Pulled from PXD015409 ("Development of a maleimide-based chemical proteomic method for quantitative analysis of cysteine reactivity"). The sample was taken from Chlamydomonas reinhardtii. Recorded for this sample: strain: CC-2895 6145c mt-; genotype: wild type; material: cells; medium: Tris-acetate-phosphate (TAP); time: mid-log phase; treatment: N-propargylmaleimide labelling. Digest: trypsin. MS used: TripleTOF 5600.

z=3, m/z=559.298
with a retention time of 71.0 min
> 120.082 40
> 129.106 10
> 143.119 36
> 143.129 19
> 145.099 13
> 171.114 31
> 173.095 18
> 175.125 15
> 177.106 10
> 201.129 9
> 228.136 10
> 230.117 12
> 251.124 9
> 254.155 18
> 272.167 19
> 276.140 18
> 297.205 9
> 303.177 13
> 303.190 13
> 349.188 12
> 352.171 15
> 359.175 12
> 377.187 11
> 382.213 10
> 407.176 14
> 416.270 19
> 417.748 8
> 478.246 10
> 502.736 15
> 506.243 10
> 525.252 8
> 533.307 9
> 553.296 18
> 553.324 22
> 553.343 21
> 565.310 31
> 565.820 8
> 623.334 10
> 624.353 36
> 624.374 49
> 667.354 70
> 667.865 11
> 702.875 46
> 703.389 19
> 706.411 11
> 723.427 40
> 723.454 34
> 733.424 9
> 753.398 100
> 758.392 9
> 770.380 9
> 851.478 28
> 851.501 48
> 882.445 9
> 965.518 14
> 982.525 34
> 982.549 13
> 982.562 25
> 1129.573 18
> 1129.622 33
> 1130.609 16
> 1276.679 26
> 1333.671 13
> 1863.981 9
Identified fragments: 753.40 y13++, 667.35 y11++, 702.88 y12++, 120.08 F immonium, 723.43 y6, 143.12 a2, 624.35 y5, 982.53 y8, 171.11 b2, 565.31 y9++, 851.48 y7, 1276.68 y10, 553.32 y4, 553.30 precursor-H2O+++, 173.10 internal TA, 254.16 b3-H2O, 1129.57 y9, 407.18 internal FMQ, 965.52 y8-NH3, 303.18 y2, 145.10 internal TA-CO, 1333.67 y11, 359.18 internal MQV, 706.41 y6-NH3, 228.14 internal QV, 382.21 b5-H2O, 506.24 internal FMQV
Matches:
  AVTAGFFMQVAHLQR, probability 99%
Modified residues: none
Molecular formula: C76H118N22O19S
Calculated mass: 1674.8664 Da
Intensity explained: 56%
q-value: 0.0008
Protein match: RNA helicase (CHLRE_03g182950v5, A0A2K3DXU4)
Position in protein: 601-615
Precursor neutral mass: 1674.872 Da
Order not fixed by the main ion series: A1-V2, H12-L13, Q14-R15